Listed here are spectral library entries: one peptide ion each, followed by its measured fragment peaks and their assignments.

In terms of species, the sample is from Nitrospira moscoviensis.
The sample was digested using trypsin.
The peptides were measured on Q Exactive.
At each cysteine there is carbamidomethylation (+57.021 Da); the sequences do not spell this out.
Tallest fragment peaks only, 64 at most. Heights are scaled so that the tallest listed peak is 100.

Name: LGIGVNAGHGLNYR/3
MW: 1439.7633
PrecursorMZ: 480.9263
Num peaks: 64
110.071 65 H immonium
112.087 22 R-NH3 immonium
120.081 41
128.107 11
129.102 100
130.085 14
136.075 18 Y immonium
143.117 76 a2
147.111 10
157.096 35
157.133 10
158.092 13 y1-NH3
159.091 12
171.112 62 b2
171.148 11
175.118 37 y1
186.087 21 internal NA
195.087 11 internal GH
199.179 16
204.133 13
214.118 14 internal VN
225.158 10
227.174 10
228.133 34 internal LN
233.164 10
270.179 14
271.138 32 internal GVN
272.170 18
299.060 10
299.206 15
303.208 9
312.176 18
360.221 9
380.195 29 y6++
391.190 9
408.707 11 y7++
437.187 15
444.226 16 y8++
449.214 12
452.222 15 y3
484.216 9
492.735 14 y9-NH3++
501.249 38 y9++
501.745 22
542.276 14
545.302 40
550.779 11 y10++
556.758 10
565.306 17 y4
570.785 13 y11-NH3++
579.292 37 y11++
622.329 76 y5
664.338 10 y13++
692.369 39
733.314 11
759.387 44 y6
760.376 15
816.404 94 y7
836.215 11
862.462 18
887.445 34 y8
888.435 12
1001.483 41 y9
1002.470 21
Certainty: 99%

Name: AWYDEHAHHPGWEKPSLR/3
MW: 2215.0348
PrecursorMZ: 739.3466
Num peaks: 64
159.091 22 W immonium
175.118 28 y1
187.086 43
197.164 10
203.102 15
209.102 11 internal HA
223.154 10
230.128 49 a2
231.096 23
233.164 18
247.129 8 internal HH-CO
258.098 9
258.122 55 b2
261.159 9
267.108 10 internal EH
275.123 13 internal HH
328.150 12
333.187 13
360.139 11
371.234 9
440.244 11
446.732 12
453.172 10 internal DEHA
461.280 22
470.200 9 internal PGWE
472.285 46 y4
525.263 14
535.291 55 y9++
548.275 9
576.306 29
594.818 10 y10-H2O++
600.376 31 y5
611.811 9
616.237 14
638.323 10
666.313 23
689.393 18
729.425 21 y6
753.296 13
776.898 11
779.402 18
804.418 17
838.473 18
841.433 9
862.355 9
873.339 9 b7
878.470 13
890.348 12
891.447 21
898.433 8 y15++
972.521 19 y8
979.964 16 y16++
980.457 27 y16++ iso1
980.972 16
1010.407 13 b8
1049.522 17
1051.537 12
1069.573 100 y9
1120.556 9
1147.470 8 b9
1206.629 18 y10
1336.628 9
1344.709 8
1881.392 8
Certainty: 99%

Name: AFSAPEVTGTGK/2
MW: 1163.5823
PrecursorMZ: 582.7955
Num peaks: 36
84.081 12 K-NH3 immonium
86.097 50
110.071 25
117.582 14
120.081 86 F immonium
120.088 13
128.422 9
129.102 18 y1-H2O
147.611 9
166.088 11
175.119 12
191.117 100 a2
199.107 10 internal PE-CO
204.134 13 y2
217.095 10
219.112 52 b2
227.103 17 internal PE
241.744 10
250.240 10
288.131 69 b3-H2O
292.513 9
306.144 20 b3
325.090 13
325.127 11
326.170 12 internal PEV
362.200 13 y4
394.709 48 y8++
463.247 25 y5
470.337 14
562.316 26 y6
621.264 12
746.314 12
788.406 56 y8
946.487 14 y10
983.982 11
1007.477 12
Certainty: 99%

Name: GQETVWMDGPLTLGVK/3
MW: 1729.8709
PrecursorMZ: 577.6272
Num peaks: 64
120.080 100
120.604 7
127.086 9
129.065 8
129.102 41 y1-H2O
130.065 84
130.085 20 y1-NH3
133.085 16
136.075 59
143.117 10
147.112 25 y1
153.583 8
157.132 12
159.091 48 W immonium
167.054 14
169.060 18 b2-NH3
170.059 13
173.127 18
175.117 19
177.101 33
183.111 10
183.148 12
185.092 9
185.128 8
185.164 15
186.086 30 b2
186.124 8
199.106 9
199.179 10
201.123 11
205.096 32
209.041 9
211.142 8
213.085 10
213.159 12
215.139 10
230.075 14
239.094 45
244.127 8
261.155 8
285.008 27
298.101 8 b3-NH3
299.060 30
301.010 8
303.201 14 y3
315.128 10 b3
334.137 17
355.068 77
409.180 7
415.035 9
416.284 10 y4
418.994 21
433.217 10
482.308 30
510.229 8
517.331 13 y5
564.258 15
590.326 8
595.391 23
708.470 15
784.491 10 y8
899.514 10 y9
1090.580 8
1147.138 8
Certainty: 99%

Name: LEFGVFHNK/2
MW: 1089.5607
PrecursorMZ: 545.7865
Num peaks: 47
79.902 4
84.045 13 E-H2O immonium
84.081 13 K-NH3 immonium
86.097 100 L/I immonium
96.946 9
102.055 9 E immonium
104.053 26
110.071 33 H immonium
120.081 37 F immonium
127.256 5
129.093 5
129.101 24 y1-H2O
130.086 5 y1-NH3
136.076 12
142.068 6
147.113 5 y1
153.592 5
154.519 4
173.128 10
175.118 23
187.089 22
201.123 5
215.138 56 a2
235.091 16
237.089 7
243.133 24 b2
244.164 6
252.108 5 internal HN
261.155 17 y2
263.085 6
284.230 5
285.132 7 internal FH
345.804 4
398.212 18 y3
399.220 5
478.230 6
503.290 6
510.556 5
537.444 6
588.287 8
625.286 10
626.292 13
701.367 11 y6
825.397 7
826.409 14
848.428 14 y7
849.412 5
Certainty: 99%